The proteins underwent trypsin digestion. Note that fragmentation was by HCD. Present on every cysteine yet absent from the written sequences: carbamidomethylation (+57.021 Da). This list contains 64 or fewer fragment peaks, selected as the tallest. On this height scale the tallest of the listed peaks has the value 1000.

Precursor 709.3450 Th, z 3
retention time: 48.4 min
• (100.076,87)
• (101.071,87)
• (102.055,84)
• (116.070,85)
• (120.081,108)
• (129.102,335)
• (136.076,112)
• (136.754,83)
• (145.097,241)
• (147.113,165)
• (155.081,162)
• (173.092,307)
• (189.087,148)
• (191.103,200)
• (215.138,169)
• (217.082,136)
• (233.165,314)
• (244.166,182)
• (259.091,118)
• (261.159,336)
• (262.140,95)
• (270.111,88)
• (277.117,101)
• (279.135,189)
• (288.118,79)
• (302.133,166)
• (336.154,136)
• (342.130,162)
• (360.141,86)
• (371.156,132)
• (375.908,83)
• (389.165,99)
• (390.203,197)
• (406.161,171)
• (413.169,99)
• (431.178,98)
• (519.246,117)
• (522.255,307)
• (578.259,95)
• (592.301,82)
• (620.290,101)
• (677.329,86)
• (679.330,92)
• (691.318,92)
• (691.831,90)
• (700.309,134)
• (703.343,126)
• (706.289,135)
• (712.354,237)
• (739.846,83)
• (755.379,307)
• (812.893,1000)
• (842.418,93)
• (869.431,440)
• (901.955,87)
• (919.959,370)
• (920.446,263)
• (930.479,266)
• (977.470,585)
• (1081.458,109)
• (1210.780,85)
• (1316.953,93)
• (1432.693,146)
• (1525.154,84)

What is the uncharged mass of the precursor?
A neutral mass of 2125.013 Da follows from (m/z − 1.00728) × 3.

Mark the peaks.
102.055: imm. E; 129.102: y1-H2O; 136.076: imm. Y; 145.097: a2; 147.113: y1; 155.081: b2-H2O; 173.092: b2; 189.087: int ST; 215.138: int TL; 217.082: int TD; 259.091: int EE; 262.140: y2; 270.111: b3-H2O; 288.118: b3; 342.130: int TEE-H2O; 360.141: int TEE; 371.156: b4-H2O; 389.165: b4; 390.203: y6++; 522.255: y4; 703.343: precursor-H2O+++; 755.379: y13++; 812.893: y14++; 842.418: b16-H2O++; 869.431: y15++; 919.959: y16++; 977.470: y17++

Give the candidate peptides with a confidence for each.
ATDTLDSTGRVTEEKPYDK - near certain, 99%

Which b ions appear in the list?
b2, b3 and b4.

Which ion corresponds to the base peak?
m/z 812.893 is identified as y14++, representing the last 14 residues (DSTGRVTEEKPYDK), charge 2+.

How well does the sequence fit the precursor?
Taking 709.3464 as the calculated m/z, the error equals -2.0 ppm.

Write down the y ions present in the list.
y1, y2, y4, y6, y13, y14, y15, y16 and y17.